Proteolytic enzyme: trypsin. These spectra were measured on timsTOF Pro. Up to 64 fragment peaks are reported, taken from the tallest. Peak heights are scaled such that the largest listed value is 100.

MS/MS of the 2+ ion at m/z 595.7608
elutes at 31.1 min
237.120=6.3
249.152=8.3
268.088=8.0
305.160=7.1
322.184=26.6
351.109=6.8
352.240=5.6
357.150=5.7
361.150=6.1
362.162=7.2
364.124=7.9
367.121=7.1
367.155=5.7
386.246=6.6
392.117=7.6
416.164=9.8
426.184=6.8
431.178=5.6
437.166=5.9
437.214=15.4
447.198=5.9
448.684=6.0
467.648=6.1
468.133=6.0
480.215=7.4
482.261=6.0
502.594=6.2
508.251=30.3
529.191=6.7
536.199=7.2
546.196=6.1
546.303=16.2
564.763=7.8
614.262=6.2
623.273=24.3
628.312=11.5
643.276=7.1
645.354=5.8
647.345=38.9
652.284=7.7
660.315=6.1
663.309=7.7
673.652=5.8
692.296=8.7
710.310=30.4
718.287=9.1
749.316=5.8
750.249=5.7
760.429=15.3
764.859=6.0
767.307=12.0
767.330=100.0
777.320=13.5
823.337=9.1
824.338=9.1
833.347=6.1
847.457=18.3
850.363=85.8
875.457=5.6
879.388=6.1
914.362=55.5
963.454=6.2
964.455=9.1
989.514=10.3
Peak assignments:
- y2 +FR, 322.18
- y3 +D, 437.21
- y4 +A, 508.25
- y5 +D, 623.27
- y6 +S, 710.31
- y7 +G, 767.33
- y8 +M[Oxidation], 914.36
- y2-NH3, 305.16
- y6-H2O, 692.30
- y7-H2O, 749.32
- y8-CH4SO, 850.36
- y8-H2O^2, 448.68
- y9-CH4SO, 963.45
Potential peptides:
1. YLM[Oxidation]GSDADFR [very strong]
Mods: oxidation on M3
Calculated mass: 1189.5074 Da
Error: -0.3 ppm
Intensity explained: 48%
Bond coverage: 7 of 9
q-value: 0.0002
Protein match: Angiotensinogen (LOC113112682, A0A6P6QPI0)
Precursor neutral mass: 1189.507 Da
Stretches of unproven order: Y1-L2, F9-R10